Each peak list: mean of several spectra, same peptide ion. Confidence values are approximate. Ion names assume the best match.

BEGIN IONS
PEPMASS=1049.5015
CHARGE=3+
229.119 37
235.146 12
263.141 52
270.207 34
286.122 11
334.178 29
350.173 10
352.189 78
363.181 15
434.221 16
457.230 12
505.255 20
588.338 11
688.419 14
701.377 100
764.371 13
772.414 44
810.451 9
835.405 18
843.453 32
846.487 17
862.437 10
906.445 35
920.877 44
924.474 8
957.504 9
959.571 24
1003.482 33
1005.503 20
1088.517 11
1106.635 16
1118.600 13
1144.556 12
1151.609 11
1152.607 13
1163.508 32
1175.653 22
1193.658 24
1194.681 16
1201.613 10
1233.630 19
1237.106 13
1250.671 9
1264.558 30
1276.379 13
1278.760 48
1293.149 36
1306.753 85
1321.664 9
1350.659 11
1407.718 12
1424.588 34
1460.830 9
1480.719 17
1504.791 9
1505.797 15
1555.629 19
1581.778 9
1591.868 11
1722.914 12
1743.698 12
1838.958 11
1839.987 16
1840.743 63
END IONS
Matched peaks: 363.181 [y3]; 434.221 [y4]; 505.255 [y5]; 701.377 [y7]; 772.414 [y8]; 843.453 [y9]; 1003.482 [y10]; 1163.508 [y11]; 1264.558 [y12]; 1424.588 [y13]; 1555.629 [y14]; 1743.698 [y16]; 1840.743 [y17]; 920.877 [y17²⁺]; 688.419 [b6]; 846.487 [b8]; 959.571 [b9]; 1106.635 [b10]; 1193.658 [b11]; 1306.753 [b12]; 1460.830 [b14]; 1591.868 [b15]; 1722.914 [b16]; 1175.653 [b11-H2O]; 588.338 [b11-H2O²⁺]; 1278.760 [a12]; 286.122 [internal PGM]; 1194.681 [b11+i]
Plausible peptides:
1. FRGTLLGTLFSLPGMMC[+57.0215]TC[+57.0215]C[+57.0215]AAPVAAGMR: 0.99
Modified residues: carbamidomethylation on C17, carbamidomethylation on C19 and carbamidomethylation on C20
Elemental formula: C134H220N38O37S6
Monoisotopic mass: 3145.4826 Da

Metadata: In terms of species, the sample is from Escherichia coli. Fragmentation was carried out by HCD.